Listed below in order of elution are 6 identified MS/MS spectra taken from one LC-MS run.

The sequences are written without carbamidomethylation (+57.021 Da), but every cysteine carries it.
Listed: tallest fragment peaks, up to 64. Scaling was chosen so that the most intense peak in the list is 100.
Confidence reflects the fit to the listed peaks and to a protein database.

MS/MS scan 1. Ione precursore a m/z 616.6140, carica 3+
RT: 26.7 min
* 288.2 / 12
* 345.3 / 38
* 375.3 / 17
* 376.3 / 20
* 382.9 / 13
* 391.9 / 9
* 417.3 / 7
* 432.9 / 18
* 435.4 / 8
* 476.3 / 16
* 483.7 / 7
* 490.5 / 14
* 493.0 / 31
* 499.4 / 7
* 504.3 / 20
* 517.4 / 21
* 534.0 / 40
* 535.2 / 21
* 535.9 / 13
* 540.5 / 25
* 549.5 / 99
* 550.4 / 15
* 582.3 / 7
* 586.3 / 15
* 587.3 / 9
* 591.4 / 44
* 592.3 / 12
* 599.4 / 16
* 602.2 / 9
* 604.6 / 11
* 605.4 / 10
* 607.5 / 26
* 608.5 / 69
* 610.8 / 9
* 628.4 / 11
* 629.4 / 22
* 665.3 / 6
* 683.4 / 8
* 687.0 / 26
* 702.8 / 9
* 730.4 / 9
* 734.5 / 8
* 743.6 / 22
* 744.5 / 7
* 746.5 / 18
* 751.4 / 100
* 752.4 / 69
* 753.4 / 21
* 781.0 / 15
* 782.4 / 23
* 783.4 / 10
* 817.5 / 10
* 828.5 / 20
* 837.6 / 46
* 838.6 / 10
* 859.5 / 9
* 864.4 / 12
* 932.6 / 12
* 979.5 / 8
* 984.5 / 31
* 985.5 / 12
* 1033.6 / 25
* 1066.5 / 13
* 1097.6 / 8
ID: VHEESTVSDLCDMGLR
Match confidence: 99%
Alternatives: -
Chemical formula: C74H122N22O29S2 | Theoretical neutral mass: 1846.8189 Da
Ion assignments:
288.2  y2
345.3  y3
376.3  y6^2+
391.9  b7^2+
432.9  y7^2+
435.4  b8^2+
476.3  y4
483.7  b9-H2O^2+
490.5  y8^2+
493.0  b9^2+
534.0  y9^2+
540.5  b10-H2O^2+
549.5  b10^2+
582.3  b5
591.4  y5
592.3  y5 isotope
610.8  parent-H2O^3+
629.4  b11^2+
665.3  b6-H2O
683.4  b6
687.0  b12^2+
734.5  y6-NH3
743.6  b13-H2O^2+
751.4  y6
781.0  b14^2+
782.4  b7
783.4  b7 isotope
828.5  b15-H2O^2+
837.6  b15^2+
864.4  y7
979.5  y8
984.5  b9
985.5  b9 isotope
1066.5  y9
1097.6  b10

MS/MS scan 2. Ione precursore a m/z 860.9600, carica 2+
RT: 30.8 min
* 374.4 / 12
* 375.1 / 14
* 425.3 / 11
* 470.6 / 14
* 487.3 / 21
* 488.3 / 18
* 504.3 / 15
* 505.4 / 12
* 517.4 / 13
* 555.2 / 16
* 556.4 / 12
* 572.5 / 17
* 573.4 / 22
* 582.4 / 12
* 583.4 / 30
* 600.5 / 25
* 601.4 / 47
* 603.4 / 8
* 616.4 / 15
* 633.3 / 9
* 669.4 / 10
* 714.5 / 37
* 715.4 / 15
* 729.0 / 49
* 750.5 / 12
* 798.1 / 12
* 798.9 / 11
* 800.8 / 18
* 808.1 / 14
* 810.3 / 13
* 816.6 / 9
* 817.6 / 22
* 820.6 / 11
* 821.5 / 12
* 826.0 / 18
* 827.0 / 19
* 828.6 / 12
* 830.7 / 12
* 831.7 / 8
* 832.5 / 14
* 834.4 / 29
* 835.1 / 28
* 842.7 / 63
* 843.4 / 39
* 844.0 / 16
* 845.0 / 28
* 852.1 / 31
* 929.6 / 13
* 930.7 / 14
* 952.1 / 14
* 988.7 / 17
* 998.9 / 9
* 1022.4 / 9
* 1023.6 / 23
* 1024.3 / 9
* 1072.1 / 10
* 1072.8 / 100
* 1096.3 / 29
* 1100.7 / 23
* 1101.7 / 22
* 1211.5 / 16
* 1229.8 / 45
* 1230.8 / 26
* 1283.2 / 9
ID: TYAGVEGNLTVVVEAAK
Match confidence: 99%
Alternatives: -
Chemical formula: C76H125N19O26 | Theoretical neutral mass: 1719.9043 Da
Ion assignments:
375.1  b4-H2O
517.4  y5
603.4  b6-H2O
616.4  y6
729.0  y15^2+
816.6  y8
852.1  parent-H2O^2+
929.6  y9
1100.7  y11
1229.8  y12
1230.8  y12 isotope

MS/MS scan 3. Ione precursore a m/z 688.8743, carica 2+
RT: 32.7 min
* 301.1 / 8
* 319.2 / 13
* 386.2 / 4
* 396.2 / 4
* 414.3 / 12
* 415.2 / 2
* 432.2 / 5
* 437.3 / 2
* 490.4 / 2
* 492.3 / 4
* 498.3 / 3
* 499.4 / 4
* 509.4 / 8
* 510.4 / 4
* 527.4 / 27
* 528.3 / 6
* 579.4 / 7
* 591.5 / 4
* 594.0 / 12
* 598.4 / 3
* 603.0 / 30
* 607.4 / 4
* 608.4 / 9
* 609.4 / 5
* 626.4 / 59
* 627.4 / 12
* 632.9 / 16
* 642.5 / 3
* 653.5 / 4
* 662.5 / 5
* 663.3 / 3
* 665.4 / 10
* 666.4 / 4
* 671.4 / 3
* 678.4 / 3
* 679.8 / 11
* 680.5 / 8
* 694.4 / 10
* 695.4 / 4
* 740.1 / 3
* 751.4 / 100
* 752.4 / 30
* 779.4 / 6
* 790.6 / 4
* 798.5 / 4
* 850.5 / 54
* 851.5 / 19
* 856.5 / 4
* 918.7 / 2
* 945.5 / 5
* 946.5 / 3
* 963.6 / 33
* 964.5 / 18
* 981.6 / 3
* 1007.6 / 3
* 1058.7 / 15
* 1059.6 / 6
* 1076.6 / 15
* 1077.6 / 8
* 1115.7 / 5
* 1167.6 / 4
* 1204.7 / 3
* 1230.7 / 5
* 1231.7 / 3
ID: TAQILVGDFLGDK
Match confidence: 99%
Alternatives: -
Chemical formula: C62H101N15O20 | Theoretical neutral mass: 1375.7347 Da
Ion assignments:
301.1  b3
319.2  y3
386.2  a4
396.2  b4-H2O
414.3  b4
432.2  y4
499.4  a5
509.4  b5-H2O
527.4  b5
528.3  b5 isotope
579.4  y5
594.0  y11-H2O^2+
598.4  a6
603.0  y11^2+
608.4  b6-H2O
626.4  b6
627.4  b6 isotope
665.4  b7-H2O
679.8  parent-H2O^2+
694.4  y6
695.4  y6 isotope
751.4  y7
752.4  y7 isotope
798.5  b8
850.5  y8
851.5  y8 isotope
963.6  y9
964.5  y9 isotope
1058.7  b10
1076.6  y10
1077.6  y10 isotope
1115.7  b11
1204.7  y11
1230.7  b12
1231.7  b12 isotope

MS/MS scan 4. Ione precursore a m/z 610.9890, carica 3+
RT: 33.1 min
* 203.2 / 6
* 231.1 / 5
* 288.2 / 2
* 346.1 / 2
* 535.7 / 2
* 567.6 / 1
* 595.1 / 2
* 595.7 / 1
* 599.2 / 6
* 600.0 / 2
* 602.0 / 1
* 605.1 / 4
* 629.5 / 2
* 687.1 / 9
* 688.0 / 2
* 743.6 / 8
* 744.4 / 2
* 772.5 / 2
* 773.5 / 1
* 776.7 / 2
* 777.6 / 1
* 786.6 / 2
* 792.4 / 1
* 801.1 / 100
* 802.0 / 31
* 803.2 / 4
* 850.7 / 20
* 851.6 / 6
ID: MVDLDQEAAVLKEELK
Match confidence: 90%
Alternatives: -
Chemical formula: C79H135N19O28S | Theoretical neutral mass: 1829.9445 Da
Ion assignments:
203.2  a2
231.1  b2
346.1  b3
605.1  parent-H2O^3+
687.1  y12^2+
743.6  y13^2+
786.6  b14^2+
801.1  y14^2+
850.7  y15^2+

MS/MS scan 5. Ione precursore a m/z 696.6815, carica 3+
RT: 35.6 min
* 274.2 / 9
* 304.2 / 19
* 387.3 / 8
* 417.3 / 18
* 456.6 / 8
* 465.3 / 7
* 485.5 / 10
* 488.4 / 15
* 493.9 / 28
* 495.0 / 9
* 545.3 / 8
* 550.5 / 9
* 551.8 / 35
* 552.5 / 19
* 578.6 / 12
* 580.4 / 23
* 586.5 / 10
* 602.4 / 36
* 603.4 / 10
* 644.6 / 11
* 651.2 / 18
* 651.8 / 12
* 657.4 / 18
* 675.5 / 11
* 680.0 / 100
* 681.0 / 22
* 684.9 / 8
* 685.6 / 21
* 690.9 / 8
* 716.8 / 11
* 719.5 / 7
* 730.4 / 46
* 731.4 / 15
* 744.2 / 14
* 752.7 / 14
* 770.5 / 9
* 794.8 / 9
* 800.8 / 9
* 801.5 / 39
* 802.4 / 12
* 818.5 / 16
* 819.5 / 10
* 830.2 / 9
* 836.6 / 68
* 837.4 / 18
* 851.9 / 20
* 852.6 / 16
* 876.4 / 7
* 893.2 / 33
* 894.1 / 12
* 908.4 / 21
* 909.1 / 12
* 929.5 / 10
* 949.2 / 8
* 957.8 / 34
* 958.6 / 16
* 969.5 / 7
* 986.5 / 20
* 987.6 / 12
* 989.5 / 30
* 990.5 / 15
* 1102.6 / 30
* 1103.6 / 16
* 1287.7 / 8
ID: SPVNFSDELLGQAQNALER
Match confidence: 99%
Alternatives: -
Chemical formula: C89H142N26O32 | Theoretical neutral mass: 2087.0283 Da
Ion assignments:
304.2  y2
417.3  y3
465.3  y8^2+
488.4  y4
493.9  y9^2+
545.3  b5
550.5  y10^2+
551.8  b10^2+
580.4  b11^2+
602.4  y5
603.4  y5 isotope
644.6  b12^2+
680.0  b13^2+
690.9  parent-H2O^3+
719.5  a7
730.4  y6
731.4  y6 isotope
744.2  b14^2+
801.5  y7
802.4  y7 isotope
836.6  b16^2+
876.4  b8
893.2  b17^2+
929.5  y8
957.8  b18^2+
969.5  y9-NH3
986.5  y9
987.6  y9 isotope
989.5  b9
990.5  b9 isotope
1102.6  b10
1103.6  b10 isotope
1287.7  b12

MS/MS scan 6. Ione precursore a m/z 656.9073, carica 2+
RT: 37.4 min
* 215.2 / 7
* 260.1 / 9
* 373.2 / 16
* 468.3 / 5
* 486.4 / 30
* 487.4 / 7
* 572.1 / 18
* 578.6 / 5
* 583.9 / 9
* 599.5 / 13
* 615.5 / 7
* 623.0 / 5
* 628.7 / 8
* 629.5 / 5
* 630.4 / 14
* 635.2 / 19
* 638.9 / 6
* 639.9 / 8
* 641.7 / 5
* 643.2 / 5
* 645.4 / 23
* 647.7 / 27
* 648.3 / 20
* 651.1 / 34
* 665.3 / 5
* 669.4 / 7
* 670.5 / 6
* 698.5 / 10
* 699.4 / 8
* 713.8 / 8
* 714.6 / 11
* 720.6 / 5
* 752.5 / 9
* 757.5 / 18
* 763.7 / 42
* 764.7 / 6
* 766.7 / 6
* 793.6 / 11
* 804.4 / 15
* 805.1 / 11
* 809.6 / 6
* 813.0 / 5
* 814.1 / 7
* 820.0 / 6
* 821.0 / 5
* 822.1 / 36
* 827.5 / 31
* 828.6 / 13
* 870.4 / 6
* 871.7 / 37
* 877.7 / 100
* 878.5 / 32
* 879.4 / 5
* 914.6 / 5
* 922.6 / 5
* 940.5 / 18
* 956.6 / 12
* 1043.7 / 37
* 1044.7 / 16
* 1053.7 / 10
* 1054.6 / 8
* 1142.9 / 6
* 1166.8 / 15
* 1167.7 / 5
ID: LGVSEEVLLLLK
Match confidence: 99%
Alternatives: -
Chemical formula: C61H109N13O18 | Theoretical neutral mass: 1311.8014 Da
Ion assignments:
260.1  y2
373.2  y3
468.3  b5-H2O
486.4  y4 or b5
572.1  y10^2+
599.5  y5
615.5  b6
647.7  parent-H2O^2+
698.5  y6
714.6  b7
827.5  y7 or b8
922.6  b9-H2O
940.5  b9
956.6  y8
1043.7  y9
1044.7  y9 isotope
1053.7  b10
1054.6  b10 isotope
1142.9  y10
1166.8  b11
1167.7  b11 isotope

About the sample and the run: Source species: Eubacterium limosum. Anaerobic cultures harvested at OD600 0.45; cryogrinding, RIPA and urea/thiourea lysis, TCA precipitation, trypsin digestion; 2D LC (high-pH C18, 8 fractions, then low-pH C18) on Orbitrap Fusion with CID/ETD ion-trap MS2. Sample details: strain: ATCC 8486; material: cells; medium: defined medium with 50 mM proline betaine; treatment: growth substrate proline betaine. Digestion enzyme: trypsin. Which instrument? Orbitrap Fusion. Fragment tolerance: 0.5 m/z.